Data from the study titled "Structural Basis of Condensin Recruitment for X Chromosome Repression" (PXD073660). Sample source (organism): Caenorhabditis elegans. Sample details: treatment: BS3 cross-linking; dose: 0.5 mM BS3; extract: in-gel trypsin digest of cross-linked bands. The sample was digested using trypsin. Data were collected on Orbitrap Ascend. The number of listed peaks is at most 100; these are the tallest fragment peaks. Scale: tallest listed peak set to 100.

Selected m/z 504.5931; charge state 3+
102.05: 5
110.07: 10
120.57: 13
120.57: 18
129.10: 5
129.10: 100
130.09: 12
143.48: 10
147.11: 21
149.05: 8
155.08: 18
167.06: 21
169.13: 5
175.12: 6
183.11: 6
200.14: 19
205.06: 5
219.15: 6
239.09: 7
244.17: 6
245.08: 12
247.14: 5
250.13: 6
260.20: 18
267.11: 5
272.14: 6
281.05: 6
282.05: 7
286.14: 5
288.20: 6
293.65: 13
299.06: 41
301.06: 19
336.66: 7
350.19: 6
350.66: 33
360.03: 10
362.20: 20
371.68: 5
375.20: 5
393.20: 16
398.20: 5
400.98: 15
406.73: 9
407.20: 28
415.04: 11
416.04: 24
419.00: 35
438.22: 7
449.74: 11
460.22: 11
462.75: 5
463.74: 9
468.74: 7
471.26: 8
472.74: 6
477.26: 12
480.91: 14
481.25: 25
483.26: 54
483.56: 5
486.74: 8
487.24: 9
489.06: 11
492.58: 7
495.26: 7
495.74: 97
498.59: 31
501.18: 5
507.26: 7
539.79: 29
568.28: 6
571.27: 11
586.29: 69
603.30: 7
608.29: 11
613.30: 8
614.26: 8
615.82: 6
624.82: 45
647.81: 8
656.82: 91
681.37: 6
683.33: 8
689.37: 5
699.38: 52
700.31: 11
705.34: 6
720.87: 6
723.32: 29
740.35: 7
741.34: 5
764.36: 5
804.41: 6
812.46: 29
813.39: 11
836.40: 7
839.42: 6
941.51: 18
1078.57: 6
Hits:
1. AKSM[Oxidation]HELISHGGTK, probability 0.99
Mods: oxidation on M4
Monoisotopic mass: 1510.7562 Da
Precursor mass error: +0.8 ppm
Bond coverage: 11 of 13
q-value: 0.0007
Protein match: Mitotic chromosome and X-chromosome-associated protein mix-1 (mix-1, Q09591)
Taxon: Caenorhabditis elegans
Stretches of unproven order: G11-T13
Fragment assignments: 147.11 is y1+; 362.20 is y4+; 250.13 is y5++; 586.29 is y6+; 293.65 is y6++; 699.38 is y7+; 350.19 is y7++; 812.46 is y8+; 406.73 is y8++; 941.51 is y9+; 471.26 is y9++; 1078.57 is y10+; 539.79 is y10++; 613.30 is y11++; 656.82 is y12++; 438.22 is y12+++; 720.87 is y13++; 480.91 is y13+++; 200.14 is b2+; 571.27 is b5+; 286.14 is b5++; 700.31 is b6+; 350.66 is b6++; 813.39 is b7+; 407.20 is b7++; 463.74 is b8++; 507.26 is b9++; 683.33 is b13++; 129.10 is y1-H2O+; 130.09 is y1-NH3+; 481.25 is y5-H2O+; 568.28 is y6-H2O+; 681.37 is y7-H2O+; 624.82 is y12-CH4SO++; 647.81 is y12-H2O++; 183.11 is b2-NH3+; 398.20 is b7-H2O++; 483.26 is precursor-CH4SO+++; 498.59 is precursor-H2O+++; 267.11 is int HE; 501.18 is int SM[Oxidation]HE; 102.05 is immonium E; 110.07 is immonium H